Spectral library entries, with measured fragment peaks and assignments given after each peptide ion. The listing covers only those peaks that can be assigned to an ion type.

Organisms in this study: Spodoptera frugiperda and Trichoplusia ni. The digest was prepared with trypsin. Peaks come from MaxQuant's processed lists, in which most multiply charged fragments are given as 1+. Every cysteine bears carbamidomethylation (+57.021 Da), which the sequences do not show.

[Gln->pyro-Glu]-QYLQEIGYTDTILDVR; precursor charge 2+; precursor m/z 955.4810
1152.589 : 100 y_10+
274.188 : 32 y_2+
1265.675 : 25 y_11+
645.289 : 22 b_5+
258.109 : 19 internal-QE
932.506 : 18 y_8+
1095.570 : 15 y_9+
516.245 : 15 b_4+
388.187 : 13 b_3+
242.150 : 11 internal-LQ
371.193 : 9 internal-LQE
716.427 : 7 y_6+
175.120 : 6 y_1+
831.457 : 5 y_7+
389.213 : 4 y_3+
502.298 : 4 y_4+
758.373 : 4 b_6+
360.192 : 3 a_3+
1134.580 : 2 y_10-H2O+
615.382 : 1 y_5+
230.114 : 1 internal-QE-CO
628.260 : 1 b_5-NH3+
815.399 : 1 b_7+
1376.705 : 1 y_12-H2O+
Certainty: 0.99

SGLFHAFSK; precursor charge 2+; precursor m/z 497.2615
993.510 : 100 precursor+
736.379 : 70 y_6+
589.309 : 69 y_5+
452.254 : 55 y_4+
120.081 : 44 F immonium
234.145 : 38 y_2+
129.102 : 38 y_1-H2O+
147.113 : 32 y_1+
381.212 : 25 y_3+
258.144 : 24 b_3+
368.687 : 21 y_6++
613.310 : 19 b_6+
130.087 : 13 y_1-NH3+
488.256 : 13 precursor-H2O++
240.134 : 11 b_3-H2O+
718.373 : 9 y_6-H2O+
542.277 : 9 b_5+
216.135 : 8 y_2-H2O+
760.376 : 8 b_7+
145.061 : 8 b_2+
295.157 : 7 y_5++
Certainty: 0.99

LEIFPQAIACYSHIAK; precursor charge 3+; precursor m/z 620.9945
1358.687 : 100 y_12+
243.134 : 59 b_2+
1133.575 : 44 y_10+
226.119 : 40 internal-PQ
215.139 : 38 a_2+
949.451 : 34 y_8+
297.157 : 17 internal-PQA
878.413 : 9 y_7+
1261.632 : 9 y_11+
120.081 : 8 F immonium
753.380 : 8 y_13++
410.239 : 8 internal-PQAI
537.318 : 7 y_5-H2O+
1062.535 : 7 y_9+
718.388 : 7 y_6+
799.429 : 5 b_7+
555.324 : 5 y_5+
129.102 : 4 y_1-H2O+
Certainty: 0.99

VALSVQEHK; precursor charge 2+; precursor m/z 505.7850
727.374 : 100 y_6+
840.461 : 89 y_7+
171.113 : 47 b_2+
911.497 : 41 y_8+
143.118 : 39 a_2+
640.342 : 29 y_5+
420.733 : 23 y_7++
456.249 : 20 y_8++
541.274 : 19 y_4+
147.112 : 17 y_1+
284.172 : 16 y_2+
413.211 : 13 y_3+
Certainty: 0.99

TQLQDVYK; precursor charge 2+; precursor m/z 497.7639
765.413 : 100 y_6+
230.114 : 38 b_2+
652.331 : 22 y_5+
147.113 : 20 y_1+
310.177 : 17 y_2+
524.268 : 14 y_4+
136.076 : 13 Y immonium
129.103 : 13 y_1-H2O+
635.309 : 8 y_5-NH3+
876.448 : 8 y_7-NH3+
130.086 : 7 y_1-NH3+
438.235 : 6 y_7-H2O++
212.104 : 6 b_2-H2O+
242.150 : 5 internal-QL
343.160 : 5 internal-QDV
409.247 : 5 y_3+
Certainty: 0.99